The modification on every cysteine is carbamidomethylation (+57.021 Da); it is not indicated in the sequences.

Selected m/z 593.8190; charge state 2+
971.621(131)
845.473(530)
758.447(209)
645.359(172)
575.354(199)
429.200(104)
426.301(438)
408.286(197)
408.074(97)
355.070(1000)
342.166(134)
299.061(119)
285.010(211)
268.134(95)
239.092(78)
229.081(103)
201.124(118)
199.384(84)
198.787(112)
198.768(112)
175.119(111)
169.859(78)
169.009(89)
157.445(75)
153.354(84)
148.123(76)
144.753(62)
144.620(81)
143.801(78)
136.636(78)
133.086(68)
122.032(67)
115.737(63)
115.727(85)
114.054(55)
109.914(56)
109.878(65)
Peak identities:
mz,ion
175.119,y(1) +R
645.359,y(5)
758.447,y(6) +L
845.473,y(7) +S
114.054,b(1) +(ac)-A
229.081,b(2) +D
342.166,b(3) +L
429.200,b(4) +S
Peptide call: (ac)-ADLSLDELIR
Est. probability: 99%
Formula: C51H87N13O19
Precursor error: -0.6 ppm
Share of listed intensity explained: 26%

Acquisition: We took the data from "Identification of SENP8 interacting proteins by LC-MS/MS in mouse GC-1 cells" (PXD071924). Biological source: Mus musculus. Protein cleavage by trypsin. What were the spectra measured on? Orbitrap Fusion Lumos. Note that fragments of known charge are reported as if singly charged.